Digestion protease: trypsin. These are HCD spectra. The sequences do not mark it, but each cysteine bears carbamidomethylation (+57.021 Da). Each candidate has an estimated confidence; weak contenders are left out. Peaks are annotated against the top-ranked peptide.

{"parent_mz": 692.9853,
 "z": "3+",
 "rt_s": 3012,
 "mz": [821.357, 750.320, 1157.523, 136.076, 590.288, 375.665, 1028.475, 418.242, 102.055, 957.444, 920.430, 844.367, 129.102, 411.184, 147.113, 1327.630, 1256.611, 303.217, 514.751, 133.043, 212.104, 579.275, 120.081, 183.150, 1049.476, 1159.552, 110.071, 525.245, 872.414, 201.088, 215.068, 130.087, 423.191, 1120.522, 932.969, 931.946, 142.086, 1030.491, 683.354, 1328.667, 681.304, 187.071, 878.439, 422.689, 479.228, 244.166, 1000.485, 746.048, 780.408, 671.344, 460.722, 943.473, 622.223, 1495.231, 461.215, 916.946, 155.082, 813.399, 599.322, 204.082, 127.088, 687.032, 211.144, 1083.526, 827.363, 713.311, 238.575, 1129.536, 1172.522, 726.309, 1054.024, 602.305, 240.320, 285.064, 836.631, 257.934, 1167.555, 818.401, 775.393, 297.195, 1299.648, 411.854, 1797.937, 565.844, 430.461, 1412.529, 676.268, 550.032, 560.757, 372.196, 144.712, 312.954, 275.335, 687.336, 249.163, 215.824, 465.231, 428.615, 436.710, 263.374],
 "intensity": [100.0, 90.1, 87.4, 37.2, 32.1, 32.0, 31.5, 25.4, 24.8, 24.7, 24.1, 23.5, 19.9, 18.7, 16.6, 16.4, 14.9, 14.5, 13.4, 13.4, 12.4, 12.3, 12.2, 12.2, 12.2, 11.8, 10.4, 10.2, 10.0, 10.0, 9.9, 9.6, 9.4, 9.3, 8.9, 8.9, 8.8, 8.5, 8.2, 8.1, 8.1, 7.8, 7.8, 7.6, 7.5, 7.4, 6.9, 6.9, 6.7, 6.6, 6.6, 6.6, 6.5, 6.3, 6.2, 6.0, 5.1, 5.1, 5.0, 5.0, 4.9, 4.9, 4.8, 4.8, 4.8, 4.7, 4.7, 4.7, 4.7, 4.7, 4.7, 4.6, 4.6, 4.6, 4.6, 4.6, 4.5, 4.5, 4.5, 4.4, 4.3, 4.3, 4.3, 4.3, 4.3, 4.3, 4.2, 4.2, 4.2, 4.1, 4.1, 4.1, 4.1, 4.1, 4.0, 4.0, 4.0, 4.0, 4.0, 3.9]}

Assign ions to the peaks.
102.055: immonium E | 120.081: immonium F | 129.102: y1-H2O | 130.087: y1-NH3 | 133.043: immonium C(cam) | 136.076: immonium Y | 147.113: y1 | 187.071: a2 | 201.088: internal AE | 215.068: b2 | 303.217: y2 | 375.665: y6^2 | 411.184: y7^2 | 418.242: y3 | 422.689: b6^2 | 460.722: y8^2 | 479.228: b7^2 | 514.751: b8^2 | 525.245: y9^2 | 560.757: y10^2 | 579.275: b9^2 | 590.288: y5 | 681.304: b5 | 750.320: y6 | 821.357: y7 | 844.367: b6 | 920.430: y8 | 931.946: y15^2 | 957.444: b7 | 1028.475: b8 | 1049.476: y9 | 1120.522: y10 | 1129.536: a9 | 1157.523: b9 | 1256.611: b10 | 1299.648: a11 | 1327.630: b11

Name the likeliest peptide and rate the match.
(ac)-GDYFRYLAEVACGDDRK (prob. 0.99)

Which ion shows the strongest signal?
m/z: 821.357 | Ion: y7 | Description: the last 7 residues (ACGDDRK), charge 1+

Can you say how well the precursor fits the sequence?
Calc. m/z 692.9863, error -1.5 ppm.

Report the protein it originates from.
14-3-3 protein theta (YWHAQ, P27348), residues 123 to 139.

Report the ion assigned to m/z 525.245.
The peak at m/z 525.245 comes from y9^2, that is, the last 9 residues (EVACGDDRK), charge 2+.